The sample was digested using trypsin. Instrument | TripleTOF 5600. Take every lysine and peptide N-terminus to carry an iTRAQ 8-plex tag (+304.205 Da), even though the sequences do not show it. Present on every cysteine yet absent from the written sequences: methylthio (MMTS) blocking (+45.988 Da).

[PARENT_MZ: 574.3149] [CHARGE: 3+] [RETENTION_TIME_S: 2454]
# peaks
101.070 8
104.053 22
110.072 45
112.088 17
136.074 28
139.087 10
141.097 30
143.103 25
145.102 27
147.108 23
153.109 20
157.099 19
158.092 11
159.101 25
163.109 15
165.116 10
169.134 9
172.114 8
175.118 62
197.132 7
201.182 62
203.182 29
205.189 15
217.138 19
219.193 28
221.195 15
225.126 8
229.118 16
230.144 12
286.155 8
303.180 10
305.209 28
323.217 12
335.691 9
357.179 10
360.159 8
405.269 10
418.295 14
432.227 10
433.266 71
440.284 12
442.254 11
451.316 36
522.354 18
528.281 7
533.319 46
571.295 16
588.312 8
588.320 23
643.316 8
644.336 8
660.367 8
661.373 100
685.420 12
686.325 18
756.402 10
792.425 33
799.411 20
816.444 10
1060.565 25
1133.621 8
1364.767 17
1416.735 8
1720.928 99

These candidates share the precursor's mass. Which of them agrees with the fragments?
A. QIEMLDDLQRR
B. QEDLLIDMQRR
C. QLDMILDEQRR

QLDMILDEQRR, listed as C. Matched fragment ions of the b and y series: 3 for A, 3 for B and 9 for C.

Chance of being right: 99%
Assigned peaks:
101.07 imm(Q)
104.05 imm(M)
112.09 imm(R-NH3)
158.09 y1-NH3
175.12 y1
230.14 y3++
286.16 y4-NH3++
360.16 internal-LDM
405.27 a1
433.27 b1
442.25 y3-NH3
571.30 y4-NH3
588.32 y4
661.37 b3
686.33 y5-NH3
792.43 b4
799.41 y6-NH3
816.44 y6
1060.57 y8
1133.62 b7
1720.93 precursor